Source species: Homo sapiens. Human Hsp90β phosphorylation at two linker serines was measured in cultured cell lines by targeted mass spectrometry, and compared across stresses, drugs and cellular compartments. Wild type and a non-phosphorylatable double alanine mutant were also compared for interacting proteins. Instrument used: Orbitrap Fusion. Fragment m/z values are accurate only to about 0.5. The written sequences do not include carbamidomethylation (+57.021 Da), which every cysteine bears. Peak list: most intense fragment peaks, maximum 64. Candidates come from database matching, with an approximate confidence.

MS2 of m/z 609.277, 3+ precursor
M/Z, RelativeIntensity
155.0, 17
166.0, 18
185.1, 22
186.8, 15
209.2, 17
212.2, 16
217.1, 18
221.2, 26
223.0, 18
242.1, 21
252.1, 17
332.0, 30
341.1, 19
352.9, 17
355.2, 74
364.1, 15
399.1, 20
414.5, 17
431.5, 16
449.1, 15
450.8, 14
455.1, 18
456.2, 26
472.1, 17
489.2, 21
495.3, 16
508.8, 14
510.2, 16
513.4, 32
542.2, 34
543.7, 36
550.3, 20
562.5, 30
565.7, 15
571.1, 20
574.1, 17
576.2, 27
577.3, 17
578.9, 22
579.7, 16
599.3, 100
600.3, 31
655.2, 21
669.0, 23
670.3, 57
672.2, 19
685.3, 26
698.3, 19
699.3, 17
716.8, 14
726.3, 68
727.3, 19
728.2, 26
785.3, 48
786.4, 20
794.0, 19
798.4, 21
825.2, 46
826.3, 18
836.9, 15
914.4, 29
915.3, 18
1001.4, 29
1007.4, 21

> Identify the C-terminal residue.
R, that is, arginine.

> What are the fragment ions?
185.1 y1, 242.1 y2, 456.2 b4, 510.2 b5-17, 542.2 y5, 578.9 b11^2+, 599.3 y6, 600.3 y6 isotope, 655.2 b6, 670.3 y7, 726.3 b7, 727.3 b7 isotope, 728.2 b15^2+, 785.3 y8, 786.4 y8 isotope, 825.2 b8, 826.3 b8 isotope, 914.4 y9, 915.3 y9 isotope, 1001.4 y10

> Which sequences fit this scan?
SDSR[Label:13C(6)15N(4)]AQAVSEDAGGNEGR[Label:13C(6)15N(4)] (high)

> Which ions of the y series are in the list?
y1, y2, y5, y6, y7, y8, y9 and y10.